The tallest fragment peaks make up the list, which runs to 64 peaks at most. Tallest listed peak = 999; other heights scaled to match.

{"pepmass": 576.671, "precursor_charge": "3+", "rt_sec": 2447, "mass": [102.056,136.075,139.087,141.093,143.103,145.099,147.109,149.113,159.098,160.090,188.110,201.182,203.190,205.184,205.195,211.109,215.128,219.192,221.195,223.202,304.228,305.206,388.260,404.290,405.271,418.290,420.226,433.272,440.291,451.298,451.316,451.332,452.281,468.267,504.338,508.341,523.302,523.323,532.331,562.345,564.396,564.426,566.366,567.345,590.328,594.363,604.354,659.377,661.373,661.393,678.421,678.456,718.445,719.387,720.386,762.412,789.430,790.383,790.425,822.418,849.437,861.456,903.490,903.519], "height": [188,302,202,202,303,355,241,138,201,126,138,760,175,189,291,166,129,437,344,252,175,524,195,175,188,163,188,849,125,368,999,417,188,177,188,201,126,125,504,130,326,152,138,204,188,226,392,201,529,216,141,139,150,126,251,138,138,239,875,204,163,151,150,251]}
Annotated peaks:
451.316 y1
564.396 y2
678.456 y3
433.272 b1
532.331 b2
661.373 b3
790.425 b4
903.519 b5
590.328 y7-NH3^2
405.271 a1
504.338 a2
102.056 immonium E
First choice: [+304.2054]-QVEEIFNLK[+304.2054] (99%)
Formula: C65[13C]14H130N18[15N]2O22; Explained intensity: 31%; Bonds covered: 8 of 8; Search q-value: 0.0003; Species: Felis catus; Precursor neutral mass: 1726.991 Da; Order not fixed by the main ion series: none

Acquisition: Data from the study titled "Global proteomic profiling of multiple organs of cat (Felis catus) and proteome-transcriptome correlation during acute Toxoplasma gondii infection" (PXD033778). The sample analysed here came from Felis catus. Sample conditions: time: 7 days post-infection. Proteolysis was carried out with trypsin. Instrument used: TripleTOF 5600.